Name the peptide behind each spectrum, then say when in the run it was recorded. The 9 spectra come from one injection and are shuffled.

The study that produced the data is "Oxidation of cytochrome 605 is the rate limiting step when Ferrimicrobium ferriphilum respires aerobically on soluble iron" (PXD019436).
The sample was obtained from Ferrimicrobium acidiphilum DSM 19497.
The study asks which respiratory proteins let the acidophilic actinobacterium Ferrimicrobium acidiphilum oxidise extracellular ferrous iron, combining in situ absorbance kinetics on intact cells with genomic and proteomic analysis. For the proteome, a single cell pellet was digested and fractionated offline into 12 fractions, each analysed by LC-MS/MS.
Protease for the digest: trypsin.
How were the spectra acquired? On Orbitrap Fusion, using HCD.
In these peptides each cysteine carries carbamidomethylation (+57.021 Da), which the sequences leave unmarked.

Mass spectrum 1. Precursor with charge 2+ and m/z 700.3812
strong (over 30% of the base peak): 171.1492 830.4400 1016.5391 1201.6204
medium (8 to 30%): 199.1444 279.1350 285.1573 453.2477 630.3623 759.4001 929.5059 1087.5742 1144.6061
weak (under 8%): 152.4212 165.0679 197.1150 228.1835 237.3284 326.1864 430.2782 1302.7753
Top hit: VVGGASVAEAELAAR, probability 99%
Identified fragments:
  171.15 a_2+
  199.14 b_2+
  285.16 int(VGGA)
  430.28 y_4+
  453.25 b_6-H2O+
  630.36 y_6+
  759.40 y_7+
  830.44 y_8+
  929.51 y_9+
  1016.54 y_10+
  1087.57 y_11+
  1144.61 y_12+
  1201.62 y_13+
tR = 29.3 min

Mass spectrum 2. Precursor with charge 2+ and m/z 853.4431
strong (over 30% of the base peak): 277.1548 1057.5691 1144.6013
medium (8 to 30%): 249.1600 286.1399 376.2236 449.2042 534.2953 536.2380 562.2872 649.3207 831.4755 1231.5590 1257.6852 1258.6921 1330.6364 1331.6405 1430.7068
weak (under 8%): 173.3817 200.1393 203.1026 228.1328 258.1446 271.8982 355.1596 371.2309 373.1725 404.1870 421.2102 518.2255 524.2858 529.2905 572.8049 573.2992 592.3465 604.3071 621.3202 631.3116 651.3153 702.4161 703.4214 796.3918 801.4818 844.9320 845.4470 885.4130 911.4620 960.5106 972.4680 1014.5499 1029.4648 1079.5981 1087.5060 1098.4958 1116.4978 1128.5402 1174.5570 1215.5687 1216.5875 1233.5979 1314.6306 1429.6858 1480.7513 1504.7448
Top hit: GDIYLSPEPAANAFLK, probability 99%
Identified fragments:
  249.16 int(IY-CO)
  258.14 a_3+
  277.15 int(IY)
  286.14 b_3+
  421.21 a_4+
  449.20 b_4+
  529.29 y_10++
  534.30 a_5+
  562.29 b_5+
  572.80 y_11++
  592.35 y_5+
  631.31 b_6-H2O+
  649.32 b_6+
  831.48 y_8+
  844.93 parent-NH3++
  960.51 y_9+
  972.47 b_9+
  1057.57 y_10+
  1144.60 y_11+
  1257.69 y_12+
  1258.69 y_12+ isotope
tR = 36.8 min

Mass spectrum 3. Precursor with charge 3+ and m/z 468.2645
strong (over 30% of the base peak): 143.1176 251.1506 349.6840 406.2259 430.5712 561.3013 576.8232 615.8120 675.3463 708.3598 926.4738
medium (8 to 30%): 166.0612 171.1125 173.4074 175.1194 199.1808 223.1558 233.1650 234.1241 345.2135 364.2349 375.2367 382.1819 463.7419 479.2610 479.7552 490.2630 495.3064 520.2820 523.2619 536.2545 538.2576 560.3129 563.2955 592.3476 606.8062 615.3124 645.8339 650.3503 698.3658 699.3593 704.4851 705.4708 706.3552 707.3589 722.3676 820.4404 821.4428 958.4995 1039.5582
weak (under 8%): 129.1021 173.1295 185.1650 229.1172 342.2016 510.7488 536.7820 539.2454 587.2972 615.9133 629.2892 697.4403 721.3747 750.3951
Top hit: IHIIDIHADTVR, probability 99%
Identified fragments:
  175.12 y_1+
  223.16 a_2+
  251.15 b_2+
  342.20 int(IID)
  349.68 y_6++
  364.23 b_3+
  375.24 y_3+
  406.23 y_7++
  430.57 y_11+++
  463.74 y_8++
  479.26 int(HIID)
  490.26 y_4+
  520.28 y_9++
  561.30 y_5+
  576.82 y_10++
  592.35 b_5+
  698.37 y_6+
  926.47 y_8+
  1039.56 y_9+
tR = 25.9 min

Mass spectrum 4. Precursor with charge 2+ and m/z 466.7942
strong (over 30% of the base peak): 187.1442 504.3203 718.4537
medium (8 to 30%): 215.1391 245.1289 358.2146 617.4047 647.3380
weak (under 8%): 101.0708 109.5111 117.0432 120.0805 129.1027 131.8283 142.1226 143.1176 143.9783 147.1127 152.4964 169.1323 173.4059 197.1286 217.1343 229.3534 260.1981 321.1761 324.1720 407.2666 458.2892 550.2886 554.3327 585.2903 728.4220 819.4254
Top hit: TLTLPFLK, probability 99%
Identified fragments:
  120.08 imm(F)
  129.10 y_1-H2O+
  147.11 y_1+
  187.14 a_2+
  197.13 b_2-H2O+
  215.14 b_2+
  217.13 int(PF-CO)
  245.13 int(PF)
  260.20 y_2+
  358.21 int(LPF)
  407.27 y_3+
  504.32 y_4+
  617.40 y_5+
  718.45 y_6+
tR = 40.5 min

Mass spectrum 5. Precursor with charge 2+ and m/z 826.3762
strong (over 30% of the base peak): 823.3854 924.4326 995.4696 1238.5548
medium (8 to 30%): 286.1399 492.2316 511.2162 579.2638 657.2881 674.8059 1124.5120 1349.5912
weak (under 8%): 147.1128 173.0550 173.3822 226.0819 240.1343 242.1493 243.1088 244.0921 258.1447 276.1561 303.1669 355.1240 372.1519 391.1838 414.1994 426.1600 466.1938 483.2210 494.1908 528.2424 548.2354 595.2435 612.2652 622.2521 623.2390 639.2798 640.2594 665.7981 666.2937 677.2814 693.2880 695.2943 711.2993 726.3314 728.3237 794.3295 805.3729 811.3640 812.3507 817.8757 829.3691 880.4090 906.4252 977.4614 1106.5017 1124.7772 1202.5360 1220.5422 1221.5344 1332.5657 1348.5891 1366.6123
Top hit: DGLQNEATPFSTDEK, probability 99%
Identified fragments:
  147.11 y_1+
  173.06 b_2+
  226.08 int(NE-H2O)
  242.15 int(LQ)
  243.11 int(QN)
  244.09 int(NE)
  258.14 a_3+
  276.16 y_2+
  286.14 b_3+
  372.15 int(QNE)
  391.18 y_3+
  414.20 b_4+
  492.23 y_4+
  511.22 b_5-NH3+
  528.24 b_5+
  548.24 int(PFSTD)
  579.26 y_5+
  639.28 b_6-H2O+
  640.26 b_6-NH3+
  657.29 b_6+
  674.81 y_12-H2O++
  677.28 int(PFSTDE)
  711.30 b_7-NH3+
  726.33 y_6+
  728.32 b_7+
  805.37 y_7-H2O+
  811.36 b_8-H2O+
  812.35 b_8-NH3+
  823.39 y_7+
  829.37 b_8+
  906.43 y_8-H2O+
  924.43 y_8+
  977.46 y_9-H2O+
  995.47 y_9+
  1106.50 y_10-H2O+
  1124.51 y_10+
  1220.54 y_11-H2O+
  1221.53 y_11-NH3+
  1238.55 y_11+
  1349.59 y_12-NH3+
  1366.61 y_12+
tR = 30.0 min

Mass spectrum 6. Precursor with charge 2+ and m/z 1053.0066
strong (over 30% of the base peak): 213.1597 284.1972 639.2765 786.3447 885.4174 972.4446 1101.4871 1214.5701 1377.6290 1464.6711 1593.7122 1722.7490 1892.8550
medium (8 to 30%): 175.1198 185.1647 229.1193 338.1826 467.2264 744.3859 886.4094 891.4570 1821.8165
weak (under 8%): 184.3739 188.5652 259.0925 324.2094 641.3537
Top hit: VIAVEESYLESVFGDEYR, probability 99%
Identified fragments:
  175.12 y_1+
  185.16 a_2+
  213.16 b_2+
  229.12 int(VE)
  259.09 int(EE)
  284.20 b_3+
  338.18 y_2+
  467.23 y_3+
  639.28 y_5+
  641.35 b_6+
  786.34 y_6+
  885.42 y_7+
  891.46 b_8+
  972.44 y_8+
  1101.49 y_9+
  1214.57 y_10+
  1377.63 y_11+
  1464.67 y_12+
  1593.71 y_13+
  1722.75 y_14+
  1821.82 y_15+
  1892.86 y_16+
tR = 43.2 min

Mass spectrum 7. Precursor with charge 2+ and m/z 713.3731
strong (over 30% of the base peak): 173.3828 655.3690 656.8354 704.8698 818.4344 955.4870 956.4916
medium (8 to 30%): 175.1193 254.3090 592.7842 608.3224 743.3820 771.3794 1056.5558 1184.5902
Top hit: LGAGATHYPFVHR, probability 99%
Identified fragments:
  175.12 y_1+
  608.32 b_7+
  655.37 y_5+
  656.84 y_12++
  704.87 parent-NH3++
  743.38 a_8+
  771.38 b_8+
  818.43 y_6+
  955.49 y_7+
  1056.56 y_8+
  1184.59 y_10+
tR = 22.4 min

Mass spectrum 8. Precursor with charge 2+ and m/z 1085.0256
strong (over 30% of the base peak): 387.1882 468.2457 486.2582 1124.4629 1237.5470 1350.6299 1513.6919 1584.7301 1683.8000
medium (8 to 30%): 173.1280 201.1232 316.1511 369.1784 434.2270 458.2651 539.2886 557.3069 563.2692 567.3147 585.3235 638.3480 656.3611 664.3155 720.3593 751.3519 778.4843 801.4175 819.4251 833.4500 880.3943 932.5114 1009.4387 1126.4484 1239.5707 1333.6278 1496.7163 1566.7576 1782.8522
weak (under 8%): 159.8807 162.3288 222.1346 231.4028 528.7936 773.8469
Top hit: SLDAVVAYLIDEESTESEAK, probability 99%
Identified fragments:
  173.13 a_2+
  201.12 b_2+
  316.15 b_3+
  369.18 b_4-H2O+
  387.19 b_4+
  434.23 y_4+
  458.27 a_5+
  468.25 b_5-H2O+
  486.26 b_5+
  563.27 y_5+
  567.31 b_6-H2O+
  585.32 b_6+
  638.35 b_7-H2O+
  656.36 b_7+
  664.32 y_6+
  751.35 y_7+
  801.42 b_8-H2O+
  819.43 b_8+
  880.39 y_8+
  932.51 b_9+
  1009.44 y_9+
  1124.46 y_10+
  1237.55 y_11+
  1350.63 y_12+
  1513.69 y_13+
  1584.73 y_14+
  1683.80 y_15+
  1782.85 y_16+
tR = 46.8 min

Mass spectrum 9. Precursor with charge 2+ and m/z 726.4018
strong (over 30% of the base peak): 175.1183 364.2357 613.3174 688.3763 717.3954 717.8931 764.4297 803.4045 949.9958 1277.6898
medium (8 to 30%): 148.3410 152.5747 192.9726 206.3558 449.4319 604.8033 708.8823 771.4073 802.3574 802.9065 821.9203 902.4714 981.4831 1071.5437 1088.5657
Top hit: LLHSVVDELRDR, probability 99%
Identified fragments:
  175.12 y_1+
  364.24 b_3+
  604.80 y_10-NH3++
  613.32 y_10++
  688.38 y_5+
  717.40 parent-H2O++
  717.89 parent-NH3++
  764.43 b_7+
  803.40 y_6+
  902.47 y_7+
  1071.54 y_9-NH3+
  1088.57 y_9+
  1277.69 b_11+
tR = 26.2 min